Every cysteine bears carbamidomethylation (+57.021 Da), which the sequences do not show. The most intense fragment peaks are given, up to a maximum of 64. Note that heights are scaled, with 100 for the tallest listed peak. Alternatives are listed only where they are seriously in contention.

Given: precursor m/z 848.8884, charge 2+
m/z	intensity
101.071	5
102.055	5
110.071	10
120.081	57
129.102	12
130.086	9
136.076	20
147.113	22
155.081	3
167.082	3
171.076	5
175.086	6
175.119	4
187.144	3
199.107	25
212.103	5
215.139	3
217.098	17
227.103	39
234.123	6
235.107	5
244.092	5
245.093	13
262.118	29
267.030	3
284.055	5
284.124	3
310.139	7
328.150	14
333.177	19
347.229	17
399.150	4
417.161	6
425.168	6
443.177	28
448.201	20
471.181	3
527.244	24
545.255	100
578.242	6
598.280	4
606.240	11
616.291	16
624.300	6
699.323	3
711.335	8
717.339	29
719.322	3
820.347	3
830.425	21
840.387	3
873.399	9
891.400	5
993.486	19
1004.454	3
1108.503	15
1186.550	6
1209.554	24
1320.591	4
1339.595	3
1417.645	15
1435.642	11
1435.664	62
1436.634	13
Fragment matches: 147.11 (y1) | 333.18 (y3) | 448.20 (y4) | 545.26 (y5) | 616.29 (y6) | 717.34 (y7) | 830.43 (y8) | 993.49 (y9) | 1108.50 (y10) | 1209.55 (y11) | 1435.66 (y13) | 262.12 (b2) | 129.10 (y1-H2O) | 130.09 (y1-NH3) | 527.24 (y5-H2O) | 598.28 (y6-H2O) | 699.32 (y7-H2O) | 1320.59 (y12-H2O) | 1417.65 (y13-H2O) | 245.09 (b2-NH3) | 471.18 (b4-NH3) | 234.12 (a2) | 187.14 (internal-LT-CO) | 199.11 (internal-PE-CO) | 212.10 (internal-NP) | 215.14 (internal-LT) | 227.10 (internal-PE) | 284.12 (internal-APN[+0.9840]) | 310.14 (internal-PET-H2O) | 328.15 (internal-PET) | 399.15 (internal-PN[+0.9840]GE) | 443.18 (internal-PETD) | 606.24 (internal-PETDY) | 719.32 (internal-PETDYL) | 102.06 (imm(E)) | 120.08 (imm(F)) | 136.08 (imm(Y))
Interpretation: FNPETDYLTAPN[+0.9840]GEK [0.99]
Formula: C75H109N17O28
Calculated mass: 1695.7628 Da
Error: -0.3 ppm
Intensity explained: 80%
Backbone bonds with an ion: 11 of 14
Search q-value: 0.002
Order not fixed by the main ion series: F1-N2, P3-E4, G13-E14

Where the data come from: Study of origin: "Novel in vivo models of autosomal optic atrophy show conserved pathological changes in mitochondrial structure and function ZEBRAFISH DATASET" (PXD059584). Origin (species): Danio rerio. Experimental condition: material: larval heads. Cleavage enzyme: trypsin. Measured on Q Exactive. Peaks come from MaxQuant's processed lists, in which most multiply charged fragments are given as 1+.